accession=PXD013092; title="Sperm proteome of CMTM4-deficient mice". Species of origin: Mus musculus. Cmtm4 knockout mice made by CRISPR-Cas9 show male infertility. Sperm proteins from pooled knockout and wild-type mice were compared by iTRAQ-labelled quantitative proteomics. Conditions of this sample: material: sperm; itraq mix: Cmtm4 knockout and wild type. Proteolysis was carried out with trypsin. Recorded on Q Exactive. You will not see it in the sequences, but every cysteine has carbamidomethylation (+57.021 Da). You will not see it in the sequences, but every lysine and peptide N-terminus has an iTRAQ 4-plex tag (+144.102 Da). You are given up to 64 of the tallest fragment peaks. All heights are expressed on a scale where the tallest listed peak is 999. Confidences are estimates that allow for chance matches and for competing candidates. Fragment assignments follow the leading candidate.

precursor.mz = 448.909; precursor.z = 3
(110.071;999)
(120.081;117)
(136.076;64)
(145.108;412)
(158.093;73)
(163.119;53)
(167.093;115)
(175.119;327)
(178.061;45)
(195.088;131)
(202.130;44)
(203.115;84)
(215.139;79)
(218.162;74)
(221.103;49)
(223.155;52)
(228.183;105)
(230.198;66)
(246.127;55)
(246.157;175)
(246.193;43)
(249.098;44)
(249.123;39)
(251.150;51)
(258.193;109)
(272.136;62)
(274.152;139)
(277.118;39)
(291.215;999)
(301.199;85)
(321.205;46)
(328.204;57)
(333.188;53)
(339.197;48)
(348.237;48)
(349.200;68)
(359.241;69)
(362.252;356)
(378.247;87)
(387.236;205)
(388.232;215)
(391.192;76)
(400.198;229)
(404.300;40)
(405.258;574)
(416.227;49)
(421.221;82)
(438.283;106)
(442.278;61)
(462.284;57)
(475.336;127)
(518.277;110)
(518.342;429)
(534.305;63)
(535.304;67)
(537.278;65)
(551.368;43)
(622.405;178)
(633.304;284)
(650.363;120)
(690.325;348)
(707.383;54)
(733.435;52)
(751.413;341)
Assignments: 291.215 -> y1, 405.258 -> y2, 518.342 -> y3, 328.204 -> y4++, 258.193 -> b1, 387.236 -> b2, 518.277 -> b3, 633.304 -> b4, 690.325 -> b5, 388.232 -> y2-NH3, 230.198 -> a1, 359.241 -> a2, 167.093 -> int GH-CO, 195.088 -> int GH, 223.155 -> int HL-CO, 251.150 -> int HL, 110.071 -> Imm-H, 145.108 -> cleaved tag
Assignment: LEMDGHLNK - 0.99
Modifications: only the fixed ones; Chemical formula: C52[13C]6H97N15[15N]2O17S; Theoretical neutral mass: 1343.7111 Da; Share of listed intensity explained: 55%; Protein's organism: Mus musculus; Measured neutral mass: 1343.705 Da